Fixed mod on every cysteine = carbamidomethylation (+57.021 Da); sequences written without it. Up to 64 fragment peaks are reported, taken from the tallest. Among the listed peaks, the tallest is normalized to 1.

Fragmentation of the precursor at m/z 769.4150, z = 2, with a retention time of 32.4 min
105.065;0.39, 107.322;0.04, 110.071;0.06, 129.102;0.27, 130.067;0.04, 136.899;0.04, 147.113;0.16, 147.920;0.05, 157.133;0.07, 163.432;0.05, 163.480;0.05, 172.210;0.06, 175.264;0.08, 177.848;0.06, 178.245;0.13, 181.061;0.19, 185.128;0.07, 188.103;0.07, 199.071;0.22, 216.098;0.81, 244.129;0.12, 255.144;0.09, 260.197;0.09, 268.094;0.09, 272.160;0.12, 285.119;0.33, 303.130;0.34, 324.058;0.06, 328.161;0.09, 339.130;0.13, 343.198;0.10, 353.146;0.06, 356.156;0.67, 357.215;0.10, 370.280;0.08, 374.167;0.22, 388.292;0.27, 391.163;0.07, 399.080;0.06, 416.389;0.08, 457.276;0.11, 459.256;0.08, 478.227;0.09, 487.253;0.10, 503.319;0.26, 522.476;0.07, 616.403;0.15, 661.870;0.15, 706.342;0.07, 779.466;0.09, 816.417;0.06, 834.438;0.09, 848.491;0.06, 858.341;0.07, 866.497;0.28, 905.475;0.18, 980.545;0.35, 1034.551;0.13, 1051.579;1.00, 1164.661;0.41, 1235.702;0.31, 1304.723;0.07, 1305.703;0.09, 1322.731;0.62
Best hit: SQSAIANSYIDKLK
Confidence in the match: 99%
Lower-ranked matches: none in contention
Calculated monoisotopic mass: 1536.8148 Da | Explained intensity: 76% | Order not shown by the fragments: S1-Q2
Matched peaks: 129.102 = y1-H2O; 147.113 = y1; 157.133 = internal-AI-CO; 185.128 = internal-AI; 188.103 = a2; 199.071 = b2-NH3; 216.098 = b2; 244.129 = internal-DK; 260.197 = y2; 272.160 = internal-SAI; 285.119 = b3-H2O; 303.130 = b3; 343.198 = internal-SAIA; 356.156 = b4-H2O; 357.215 = internal-IDK; 370.280 = y3-H2O; 374.167 = b4; 388.292 = y3; 459.256 = a5; 478.227 = internal-NSYI; 487.253 = b5; 503.319 = y4; 616.403 = y5; 661.870 = y12^2; 779.466 = y6; 848.491 = y7-H2O; 866.497 = y7; 980.545 = y8; 1034.551 = y9-NH3; 1051.579 = y9; 1164.661 = y10; 1235.702 = y11; 1304.723 = y12-H2O; 1305.703 = y12-NH3; 1322.731 = y12

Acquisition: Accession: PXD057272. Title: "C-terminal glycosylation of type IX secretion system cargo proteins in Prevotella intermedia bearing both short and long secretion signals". Sample: Prevotella intermedia ATCC 25611 = DSM 20706. Sample details: strain: ATCC 25611; medium: brain-heart infusion and tryptic soy broth with hemin, vitamin K and cysteine; time: 24 h growth. The protease used was trypsin. Acquired on Orbitrap Fusion Lumos.